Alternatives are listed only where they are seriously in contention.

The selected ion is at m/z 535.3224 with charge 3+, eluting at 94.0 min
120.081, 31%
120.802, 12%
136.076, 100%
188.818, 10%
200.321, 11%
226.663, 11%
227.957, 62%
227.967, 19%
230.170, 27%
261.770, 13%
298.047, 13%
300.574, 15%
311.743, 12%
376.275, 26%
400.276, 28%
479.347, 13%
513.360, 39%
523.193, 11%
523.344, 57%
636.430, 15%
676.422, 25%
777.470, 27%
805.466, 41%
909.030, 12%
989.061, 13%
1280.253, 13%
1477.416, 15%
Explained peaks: 120.081 -> imm(F); 136.076 -> imm(Y); 230.170 -> cleaved tag; 376.275 -> y1; 400.276 -> b2; 513.360 -> b3; 523.344 -> y2; 636.430 -> y3; 676.422 -> b4; 777.470 -> a5; 805.466 -> b5
Sequence: [TMT6plex]-VAIYEYLFK[TMT6plex] - 99%
Elemental formula: C74[13C]8H124N12[15N]2O18
Mass error: +1.7 ppm
Bonds covered: 7 of 8

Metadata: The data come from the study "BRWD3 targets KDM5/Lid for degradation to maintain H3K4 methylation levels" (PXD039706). Organism of origin: Drosophila melanogaster. Sample conditions: material: embryos; time: 18-24 h after egg laying; extract: anti-HA immunoprecipitation; mixed conditions: BRWD3-HA IP and Oregon-R control IP, 3 replicates each. Proteins were subjected to digestion with trypsin. Which instrument and fragmentation? Orbitrap Fusion and HCD.